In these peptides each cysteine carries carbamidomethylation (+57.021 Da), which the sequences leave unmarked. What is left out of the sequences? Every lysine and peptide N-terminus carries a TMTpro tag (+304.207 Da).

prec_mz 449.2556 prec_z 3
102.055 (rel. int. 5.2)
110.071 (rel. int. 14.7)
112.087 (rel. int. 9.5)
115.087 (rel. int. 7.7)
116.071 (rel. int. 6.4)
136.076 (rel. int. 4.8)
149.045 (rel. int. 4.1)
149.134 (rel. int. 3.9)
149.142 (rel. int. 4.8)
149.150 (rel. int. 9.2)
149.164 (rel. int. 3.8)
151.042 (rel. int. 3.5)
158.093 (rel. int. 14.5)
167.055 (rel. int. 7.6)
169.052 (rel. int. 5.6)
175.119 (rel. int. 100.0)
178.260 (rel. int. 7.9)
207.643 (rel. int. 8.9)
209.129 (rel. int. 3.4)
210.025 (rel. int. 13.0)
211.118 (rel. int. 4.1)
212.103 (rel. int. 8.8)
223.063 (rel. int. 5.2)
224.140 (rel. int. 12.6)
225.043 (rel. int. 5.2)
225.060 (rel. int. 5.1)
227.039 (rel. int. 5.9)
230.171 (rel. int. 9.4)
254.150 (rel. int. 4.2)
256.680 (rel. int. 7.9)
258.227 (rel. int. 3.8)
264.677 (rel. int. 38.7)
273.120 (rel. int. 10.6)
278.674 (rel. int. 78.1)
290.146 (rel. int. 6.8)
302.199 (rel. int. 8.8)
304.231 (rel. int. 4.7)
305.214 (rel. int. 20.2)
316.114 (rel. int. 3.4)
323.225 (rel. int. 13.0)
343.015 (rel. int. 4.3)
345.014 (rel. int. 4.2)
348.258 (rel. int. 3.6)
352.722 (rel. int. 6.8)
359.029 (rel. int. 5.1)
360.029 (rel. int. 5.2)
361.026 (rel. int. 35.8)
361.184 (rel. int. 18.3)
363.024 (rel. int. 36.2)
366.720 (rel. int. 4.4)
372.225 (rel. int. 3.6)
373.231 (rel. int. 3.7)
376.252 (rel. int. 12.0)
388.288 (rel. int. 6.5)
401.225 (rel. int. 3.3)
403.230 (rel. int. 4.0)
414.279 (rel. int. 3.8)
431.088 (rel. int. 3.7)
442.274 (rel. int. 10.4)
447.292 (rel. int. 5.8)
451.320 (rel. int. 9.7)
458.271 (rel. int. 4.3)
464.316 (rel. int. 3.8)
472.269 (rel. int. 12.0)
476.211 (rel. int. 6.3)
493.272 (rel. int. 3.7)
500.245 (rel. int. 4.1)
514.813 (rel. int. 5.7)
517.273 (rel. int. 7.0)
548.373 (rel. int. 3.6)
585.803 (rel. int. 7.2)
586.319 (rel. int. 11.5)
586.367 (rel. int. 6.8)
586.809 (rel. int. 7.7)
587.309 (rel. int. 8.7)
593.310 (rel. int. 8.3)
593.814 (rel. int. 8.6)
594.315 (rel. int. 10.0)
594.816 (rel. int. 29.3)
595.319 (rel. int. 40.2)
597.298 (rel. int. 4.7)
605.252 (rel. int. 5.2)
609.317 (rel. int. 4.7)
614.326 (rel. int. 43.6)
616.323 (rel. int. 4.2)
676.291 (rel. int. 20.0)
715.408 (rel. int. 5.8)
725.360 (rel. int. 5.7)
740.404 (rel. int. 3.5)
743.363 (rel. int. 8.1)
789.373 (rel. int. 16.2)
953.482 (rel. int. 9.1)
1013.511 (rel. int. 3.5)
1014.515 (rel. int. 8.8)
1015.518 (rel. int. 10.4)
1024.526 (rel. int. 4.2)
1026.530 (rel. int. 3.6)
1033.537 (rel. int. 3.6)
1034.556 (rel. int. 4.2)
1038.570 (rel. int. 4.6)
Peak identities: y(1) +R = 175.12; y(2) +D = 290.15; y(3) +I = 403.23; y(4) +N = 517.27; y(5) +P = 614.33; y(6) +E = 743.36; b(1) +A = 376.25; b(2) +A = 447.29; b(3)++ +R = 302.20; b(4)++ +E = 366.72; b(6)++ +PN = 472.27; b(8)++ +ID = 586.32; y(1)-NH3 = 158.09; y(2)-NH3 = 273.12; y(4)-NH3 = 500.25; y(5)-NH3 = 597.30; y(6)-H2O = 725.36; y(8)-NH3 = 953.48; b(3)-NH3 = 586.37; b(4)-NH3 = 715.41; a(1) = 348.26; Imm-E = 102.06; Imm-R-NH3 = 112.09; tag ion = 305.21
Peptide matches: {"AAREPNIDR": "99%"}
Mods: only the fixed ones
Monoisotopic mass: 1344.7435 Da
Precursor mass error: +1.1 ppm
Matched intensity: 31%
Backbone bonds with an ion: 8 of 8
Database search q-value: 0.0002
From protein: Eukaryotic translation initiation factor 4B (Eif4b, Q8BGD9)
Protein positions: 79-87
Stretches of unproven order: none

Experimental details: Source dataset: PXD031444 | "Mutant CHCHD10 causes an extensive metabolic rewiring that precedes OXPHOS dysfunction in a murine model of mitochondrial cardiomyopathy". Taxonomy: Mus musculus. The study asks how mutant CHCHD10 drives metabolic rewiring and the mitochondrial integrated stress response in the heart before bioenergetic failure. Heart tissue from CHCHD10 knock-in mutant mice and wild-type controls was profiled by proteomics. Conditions of this sample: material: heart. Cleaved with trypsin. Measured on Orbitrap Fusion Lumos (HCD).